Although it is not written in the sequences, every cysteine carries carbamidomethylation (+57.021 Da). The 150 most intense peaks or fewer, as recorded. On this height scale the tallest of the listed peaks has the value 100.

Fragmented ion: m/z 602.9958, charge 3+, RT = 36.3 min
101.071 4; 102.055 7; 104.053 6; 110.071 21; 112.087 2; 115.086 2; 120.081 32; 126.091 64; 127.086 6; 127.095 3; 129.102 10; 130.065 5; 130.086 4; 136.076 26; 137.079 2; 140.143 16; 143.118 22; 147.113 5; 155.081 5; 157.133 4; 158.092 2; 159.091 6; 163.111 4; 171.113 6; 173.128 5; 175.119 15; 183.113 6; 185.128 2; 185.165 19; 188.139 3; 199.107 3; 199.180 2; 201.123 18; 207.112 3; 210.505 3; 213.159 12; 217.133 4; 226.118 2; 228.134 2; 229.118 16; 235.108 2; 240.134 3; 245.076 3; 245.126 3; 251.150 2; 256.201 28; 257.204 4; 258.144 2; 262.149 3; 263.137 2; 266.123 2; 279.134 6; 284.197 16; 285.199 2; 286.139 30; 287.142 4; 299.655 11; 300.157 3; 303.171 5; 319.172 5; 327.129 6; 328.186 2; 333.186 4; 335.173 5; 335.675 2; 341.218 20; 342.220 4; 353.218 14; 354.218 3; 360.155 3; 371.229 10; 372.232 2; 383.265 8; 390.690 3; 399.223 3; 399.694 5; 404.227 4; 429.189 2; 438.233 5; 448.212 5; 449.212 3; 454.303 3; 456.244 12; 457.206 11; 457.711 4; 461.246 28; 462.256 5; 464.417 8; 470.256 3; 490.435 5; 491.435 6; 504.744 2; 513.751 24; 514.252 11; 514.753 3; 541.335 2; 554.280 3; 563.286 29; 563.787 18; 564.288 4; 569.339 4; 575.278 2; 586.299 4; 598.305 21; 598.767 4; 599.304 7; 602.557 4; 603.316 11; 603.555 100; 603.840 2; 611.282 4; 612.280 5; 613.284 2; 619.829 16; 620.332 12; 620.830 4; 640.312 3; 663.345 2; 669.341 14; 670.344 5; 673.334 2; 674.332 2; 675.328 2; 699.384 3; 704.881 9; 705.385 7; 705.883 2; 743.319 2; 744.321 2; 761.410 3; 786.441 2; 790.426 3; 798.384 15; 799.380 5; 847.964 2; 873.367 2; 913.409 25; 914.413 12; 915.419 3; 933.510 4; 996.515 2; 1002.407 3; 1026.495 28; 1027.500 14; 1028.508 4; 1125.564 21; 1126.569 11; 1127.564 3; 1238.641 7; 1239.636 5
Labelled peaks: 102.055 [imm(E)] | 110.071 [imm(H)] | 112.087 [imm(R-17)] | 126.091 [imm(K(ac)-17)] | 127.095 [imm(K(ac)-17) 13C] | 143.118 [imm(K(ac))] | 158.092 [y1-17] | 171.113 [int. GL] | 175.119 [y1] | 185.165 [int. IV-28] | 201.123 [a2] | 213.159 [int. IV] | 229.118 [b2] | 245.076 [int. DE] | 245.126 [y2-17] | 256.201 [int. LK(+42.01)-28] | 257.204 [int. LK(+42.01)-28 13C] | 258.144 [a3] | 262.149 [y2] | 266.123 [int. AHG] | 284.197 [int. LK(+42.01)] | 285.199 [int. LK(+42.01) 13C] | 286.139 [b3] | 287.142 [b3 13C] | 299.655 [y6^2+] | 300.157 [y6^2+ 13C] | 328.186 [int. VLD] | 333.186 [y3] | 335.173 [y7^2+] | 335.675 [y7^2+ 13C] | 341.218 [int. GLK(+42.01)] | 342.220 [int. GLK(+42.01) 13C] | 371.229 [a4] | 372.232 [a4 13C] | 383.265 [int. K(+42.01)IV] | 390.690 [y8-18^2+] | 399.223 [b4] | 399.694 [y8^2+] | 404.227 [y4] | 454.303 [int. GLK(+42.01)I] | 456.244 [int. DGLK(+42.01)] | 457.206 [y9^2+] | 457.711 [y9^2+ 13C] | 461.246 [y5] | 504.744 [y10-18^2+] | 513.751 [y10^2+] | 514.252 [y10^2+ 13C] | 514.753 [y10^2+ 13C2] | 554.280 [y11-18^2+] | 563.286 [y11^2+] | 563.787 [y11^2+ 13C] | 564.288 [y11^2+ 13C2] | 598.305 [y6] | 599.304 [y6 13C] | 619.829 [y12^2+] | 620.332 [y12^2+ 13C] | 620.830 [y12^2+ 13C2] | 669.341 [y7] | 670.344 [y7 13C] | 704.881 [y13^2+] | 705.385 [y13^2+ 13C] | 705.883 [y13^2+ 13C2] | 798.384 [y8] | 913.409 [y9] | 914.413 [y9 13C] | 915.419 [y9 13C2] | 1026.495 [y10] | 1027.500 [y10 13C] | 1028.508 [y10 13C2] | 1125.564 [y11] | 1126.569 [y11 13C] | 1127.564 [y11 13C2] | 1238.641 [y12] | 1239.636 [y12 13C]
What it could be:
1) LDGLK(+42.01)IVLDEAHGAASR (99%)
Precursor error: +1.1 ppm
Bonds covered: 15 of 16
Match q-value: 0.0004
Protein: Phosphoglucosamine mutase (glmM, Q53876)
Taxon: Streptomyces coelicolor
Neutral mass: 1805.966 Da

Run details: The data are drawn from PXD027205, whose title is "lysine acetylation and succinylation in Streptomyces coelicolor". The sample comes from Streptomyces coelicolor. Sample details: strain: M145; material: mycelium cells; medium: TSB with 50 mM glucose; time: log phase, 2 days. Enzyme: trypsin. Instrument used: Q Exactive HF-X. Fragmentation used: HCD.